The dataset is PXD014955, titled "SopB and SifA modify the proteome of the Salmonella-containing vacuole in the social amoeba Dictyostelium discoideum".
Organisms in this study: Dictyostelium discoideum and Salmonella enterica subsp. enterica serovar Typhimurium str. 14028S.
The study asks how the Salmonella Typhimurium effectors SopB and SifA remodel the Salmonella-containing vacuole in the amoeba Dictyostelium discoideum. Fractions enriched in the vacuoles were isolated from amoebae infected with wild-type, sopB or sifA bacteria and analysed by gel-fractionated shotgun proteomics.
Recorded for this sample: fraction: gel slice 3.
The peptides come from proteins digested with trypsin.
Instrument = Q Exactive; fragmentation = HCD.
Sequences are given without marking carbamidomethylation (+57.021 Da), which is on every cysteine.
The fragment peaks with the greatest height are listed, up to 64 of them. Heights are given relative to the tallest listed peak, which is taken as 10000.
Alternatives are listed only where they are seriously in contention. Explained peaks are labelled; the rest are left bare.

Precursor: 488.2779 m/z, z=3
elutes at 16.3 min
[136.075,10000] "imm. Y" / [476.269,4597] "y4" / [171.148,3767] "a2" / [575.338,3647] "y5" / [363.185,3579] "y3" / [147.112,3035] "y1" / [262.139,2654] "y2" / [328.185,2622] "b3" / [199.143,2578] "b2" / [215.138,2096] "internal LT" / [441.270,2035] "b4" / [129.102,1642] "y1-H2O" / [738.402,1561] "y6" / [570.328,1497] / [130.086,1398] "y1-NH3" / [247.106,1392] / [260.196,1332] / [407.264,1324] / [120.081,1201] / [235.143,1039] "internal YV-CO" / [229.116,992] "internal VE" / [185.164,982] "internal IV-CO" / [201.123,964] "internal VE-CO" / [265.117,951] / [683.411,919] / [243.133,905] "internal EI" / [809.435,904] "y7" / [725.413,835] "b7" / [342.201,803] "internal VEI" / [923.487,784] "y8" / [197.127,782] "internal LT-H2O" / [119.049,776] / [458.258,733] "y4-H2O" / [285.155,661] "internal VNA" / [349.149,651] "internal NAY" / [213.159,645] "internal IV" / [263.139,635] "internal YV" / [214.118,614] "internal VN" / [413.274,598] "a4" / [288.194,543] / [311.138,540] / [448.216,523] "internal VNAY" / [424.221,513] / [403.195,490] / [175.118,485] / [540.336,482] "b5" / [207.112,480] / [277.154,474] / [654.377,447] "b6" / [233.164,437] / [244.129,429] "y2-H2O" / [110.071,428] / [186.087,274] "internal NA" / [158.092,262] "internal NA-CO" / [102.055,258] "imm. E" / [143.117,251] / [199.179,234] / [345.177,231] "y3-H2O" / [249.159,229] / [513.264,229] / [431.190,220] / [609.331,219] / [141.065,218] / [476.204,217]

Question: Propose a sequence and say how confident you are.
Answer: VVEIVNAYVLTDK
Match confidence: 99%

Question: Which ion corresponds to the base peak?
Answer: m/z 136.075 is imm. Y: the immonium ion of tyrosine.